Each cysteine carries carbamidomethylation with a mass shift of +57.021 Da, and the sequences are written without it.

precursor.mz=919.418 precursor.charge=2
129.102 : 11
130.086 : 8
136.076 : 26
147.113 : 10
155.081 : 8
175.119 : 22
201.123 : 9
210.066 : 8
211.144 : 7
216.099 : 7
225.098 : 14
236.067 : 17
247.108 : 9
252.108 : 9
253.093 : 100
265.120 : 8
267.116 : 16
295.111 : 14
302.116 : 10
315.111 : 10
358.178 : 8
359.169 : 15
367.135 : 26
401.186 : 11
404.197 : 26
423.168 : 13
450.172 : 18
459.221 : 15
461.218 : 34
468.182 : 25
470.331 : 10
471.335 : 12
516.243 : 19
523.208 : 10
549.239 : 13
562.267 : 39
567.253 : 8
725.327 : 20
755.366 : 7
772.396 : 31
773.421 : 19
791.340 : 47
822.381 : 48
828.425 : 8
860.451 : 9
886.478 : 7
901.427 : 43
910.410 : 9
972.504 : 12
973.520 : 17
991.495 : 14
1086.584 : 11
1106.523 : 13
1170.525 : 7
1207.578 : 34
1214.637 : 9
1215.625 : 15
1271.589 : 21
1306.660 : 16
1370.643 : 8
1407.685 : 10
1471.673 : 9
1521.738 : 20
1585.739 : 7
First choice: DHNTVTDM[Oxidation]SSMIALMR
Conf.: 40%
Runners-up: DHNTVTDMSSM[Oxidation]IALMR (prob. 30%); DHNTVTDMSSMIALM[Oxidation]R (prob. 20%)
The fragments leave the site open.
Protein match: Putative phospholipase B-like 1 (Y37D8A.2, Q9XWV2)
Location: 424-439
Precursor neutral mass: 1836.821 Da
Fragment matches (best match):
129.102 : 11 "unknown"
130.086 : 8 "unknown"
136.076 : 26 "unknown"
147.113 : 10 "unknown"
155.081 : 8 "unknown"
175.119 : 22 "y1"
201.123 : 9 "unknown"
210.066 : 8 "unknown"
211.144 : 7 "unknown"
216.099 : 7 "unknown"
225.098 : 14 "a2"
236.067 : 17 "unknown"
247.108 : 9 "unknown"
252.108 : 9 "unknown"
253.093 : 100 "b2"
265.120 : 8 "unknown"
267.116 : 16 "unknown"
295.111 : 14 "unknown"
302.116 : 10 "unknown"
315.111 : 10 "unknown"
358.178 : 8 "unknown"
359.169 : 15 "unknown"
367.135 : 26 "b3"
401.186 : 11 "unknown"
404.197 : 26 "unknown"
423.168 : 13 "unknown"
450.172 : 18 "b4-18"
459.221 : 15 "unknown"
461.218 : 34 "unknown"
468.182 : 25 "b4"
470.331 : 10 "unknown"
471.335 : 12 "unknown"
516.243 : 19 "unknown"
523.208 : 10 "unknown"
549.239 : 13 "b5-18"
562.267 : 39 "unknown"
567.253 : 8 "b5"
725.327 : 20 "unknown"
755.366 : 7 "unknown"
772.396 : 31 "unknown"
773.421 : 19 "unknown"
791.340 : 47 "unknown"
822.381 : 48 "unknown"
828.425 : 8 "unknown"
860.451 : 9 "unknown"
886.478 : 7 "unknown"
901.427 : 43 "unknown"
910.410 : 9 "precursor-18^2"
972.504 : 12 "unknown"
973.520 : 17 "unknown"
991.495 : 14 "unknown"
1086.584 : 11 "unknown"
1106.523 : 13 "unknown"
1170.525 : 7 "y10"
1207.578 : 34 "y11-64"
1214.637 : 9 "unknown"
1215.625 : 15 "unknown"
1271.589 : 21 "y11"
1306.660 : 16 "unknown"
1370.643 : 8 "y12"
1407.685 : 10 "unknown"
1471.673 : 9 "y13"
1521.738 : 20 "y14-64"
1585.739 : 7 "y14"

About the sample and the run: The study covers Caenorhabditis elegans and Homo sapiens. The digest was prepared with trypsin. MS/MS on Q Exactive HF, fragmentation by HCD.